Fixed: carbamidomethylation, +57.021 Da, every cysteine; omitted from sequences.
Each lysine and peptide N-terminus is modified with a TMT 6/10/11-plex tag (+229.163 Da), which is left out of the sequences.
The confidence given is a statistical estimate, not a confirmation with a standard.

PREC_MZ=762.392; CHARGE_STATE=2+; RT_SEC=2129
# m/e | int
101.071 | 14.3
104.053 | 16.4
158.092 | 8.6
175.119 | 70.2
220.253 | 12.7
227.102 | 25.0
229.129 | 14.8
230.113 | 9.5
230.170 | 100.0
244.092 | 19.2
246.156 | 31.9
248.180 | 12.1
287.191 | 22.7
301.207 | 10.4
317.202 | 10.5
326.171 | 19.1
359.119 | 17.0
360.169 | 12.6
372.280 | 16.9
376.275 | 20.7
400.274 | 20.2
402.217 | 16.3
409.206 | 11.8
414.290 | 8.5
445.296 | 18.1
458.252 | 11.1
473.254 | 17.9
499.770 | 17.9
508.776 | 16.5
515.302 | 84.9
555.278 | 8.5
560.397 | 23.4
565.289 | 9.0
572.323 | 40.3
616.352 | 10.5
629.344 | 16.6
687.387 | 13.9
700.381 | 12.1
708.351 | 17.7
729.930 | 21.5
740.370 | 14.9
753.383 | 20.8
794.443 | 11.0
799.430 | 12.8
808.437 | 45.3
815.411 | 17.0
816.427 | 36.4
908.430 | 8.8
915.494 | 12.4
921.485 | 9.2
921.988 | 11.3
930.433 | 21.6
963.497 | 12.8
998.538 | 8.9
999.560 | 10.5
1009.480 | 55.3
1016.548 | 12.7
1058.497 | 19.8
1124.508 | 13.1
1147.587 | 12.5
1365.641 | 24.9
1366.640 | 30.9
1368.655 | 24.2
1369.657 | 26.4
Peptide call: GIDTAEVTMMAR, high
Mods: only the fixed ones
Chemical formula: C60[13C]4H111N16[15N]O21S2
Theoretical neutral mass: 1522.7686 Da
Share of listed intensity explained: 47%
Cleavages seen: 11 of 11
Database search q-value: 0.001
Protein match: (Fe-S)-binding protein (DQK91_17340, A0A6P1ZEM3)
Species: Oceanidesulfovibrio marinus
Termini: one end was not made by the enzyme
Assigned peaks:
y1	175.12
y2	246.16
y6	708.35
y8	908.43
y9	1009.48
y10	1124.51
b1	287.19
b2	400.27
b3	515.30
b4	616.35
b5	687.39
b6	816.43
b7	915.49
b8	1016.55
b9	1147.59
y1-NH3	158.09
y2-NH3	229.13
y3-NH3	360.17
b8-H2O	998.54
a2	372.28
precursor-H2O++	753.38
immonium M	104.05
intact tag	230.17

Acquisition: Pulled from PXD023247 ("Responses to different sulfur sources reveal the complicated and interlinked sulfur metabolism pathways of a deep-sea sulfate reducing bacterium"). organism=Oceanidesulfovibrio marinus. Sample details: run type: fraction series; strain: CS1; material: cells. Proteins were digested with trypsin. Acquisition details: instrument Q Exactive Plus, fragmentation HCD.